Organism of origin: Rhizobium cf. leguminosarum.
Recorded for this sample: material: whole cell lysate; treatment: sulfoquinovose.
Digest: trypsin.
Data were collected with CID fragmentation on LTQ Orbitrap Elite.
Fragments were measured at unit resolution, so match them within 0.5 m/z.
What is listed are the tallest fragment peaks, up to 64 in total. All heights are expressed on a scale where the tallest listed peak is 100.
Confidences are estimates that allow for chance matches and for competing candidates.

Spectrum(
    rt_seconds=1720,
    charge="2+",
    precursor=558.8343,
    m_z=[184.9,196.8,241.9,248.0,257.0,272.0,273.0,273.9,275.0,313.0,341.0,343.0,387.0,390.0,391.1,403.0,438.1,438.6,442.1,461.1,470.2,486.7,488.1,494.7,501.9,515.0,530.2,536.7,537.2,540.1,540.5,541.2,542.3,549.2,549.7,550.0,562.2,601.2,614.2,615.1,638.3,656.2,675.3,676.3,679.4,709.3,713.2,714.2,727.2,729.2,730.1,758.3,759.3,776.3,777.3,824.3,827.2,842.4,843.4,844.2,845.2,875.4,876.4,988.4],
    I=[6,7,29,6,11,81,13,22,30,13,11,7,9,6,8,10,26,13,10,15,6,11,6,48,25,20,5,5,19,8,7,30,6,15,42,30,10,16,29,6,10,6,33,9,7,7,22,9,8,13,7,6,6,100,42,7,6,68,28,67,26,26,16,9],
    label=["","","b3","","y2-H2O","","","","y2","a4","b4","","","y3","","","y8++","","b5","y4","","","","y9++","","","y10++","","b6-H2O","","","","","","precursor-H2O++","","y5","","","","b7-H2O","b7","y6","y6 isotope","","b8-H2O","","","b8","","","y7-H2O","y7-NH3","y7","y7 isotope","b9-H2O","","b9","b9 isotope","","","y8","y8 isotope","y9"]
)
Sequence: GALVTLTADKK
Reliability: 99%
PTMs: none; Monoisotopic mass: 1115.6550 Da; Backbone bonds with an ion: 9 of 10